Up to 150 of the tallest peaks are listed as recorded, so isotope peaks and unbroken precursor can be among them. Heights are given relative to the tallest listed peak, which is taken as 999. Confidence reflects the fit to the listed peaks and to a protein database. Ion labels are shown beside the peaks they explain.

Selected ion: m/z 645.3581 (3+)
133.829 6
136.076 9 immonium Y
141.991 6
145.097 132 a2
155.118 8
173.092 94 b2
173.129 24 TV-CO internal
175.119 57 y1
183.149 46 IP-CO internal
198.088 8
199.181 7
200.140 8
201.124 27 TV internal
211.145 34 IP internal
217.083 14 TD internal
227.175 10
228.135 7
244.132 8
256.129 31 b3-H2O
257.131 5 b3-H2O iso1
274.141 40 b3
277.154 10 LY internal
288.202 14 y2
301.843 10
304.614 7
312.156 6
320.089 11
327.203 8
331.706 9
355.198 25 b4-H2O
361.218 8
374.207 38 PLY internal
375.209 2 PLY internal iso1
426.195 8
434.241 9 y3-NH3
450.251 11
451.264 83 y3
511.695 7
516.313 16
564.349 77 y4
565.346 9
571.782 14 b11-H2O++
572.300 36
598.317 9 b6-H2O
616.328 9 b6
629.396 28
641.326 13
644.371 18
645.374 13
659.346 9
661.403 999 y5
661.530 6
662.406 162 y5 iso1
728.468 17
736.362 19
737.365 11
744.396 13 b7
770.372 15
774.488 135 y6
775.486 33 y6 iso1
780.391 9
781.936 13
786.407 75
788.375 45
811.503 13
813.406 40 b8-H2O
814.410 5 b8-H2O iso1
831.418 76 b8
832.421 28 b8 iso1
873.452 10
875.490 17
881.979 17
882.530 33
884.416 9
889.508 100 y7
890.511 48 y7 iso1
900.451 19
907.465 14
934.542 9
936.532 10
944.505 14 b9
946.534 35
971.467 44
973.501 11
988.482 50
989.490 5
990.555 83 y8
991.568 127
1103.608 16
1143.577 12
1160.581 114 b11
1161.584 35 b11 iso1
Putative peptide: TATVKDQSLTDIPLYLR (prob. 0.99)
Mods: none
Formula: C86H144N22O28
Theoretical neutral mass: 1933.0520 Da
Bond coverage: 13 of 16
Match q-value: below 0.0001
Neutral mass: 1933.052 Da

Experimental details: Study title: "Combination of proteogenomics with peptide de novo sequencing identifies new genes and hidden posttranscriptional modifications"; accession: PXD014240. Sample: Sordaria macrospora. Experimental condition: strain: R19027 (wild type); genotype: wild type; genome: PRJNA391581; material: mycelium; time: 7 days; medium: BMM liquid medium; method: trypsin digestion, pH 8. Enzyme used for proteolysis: trypsin.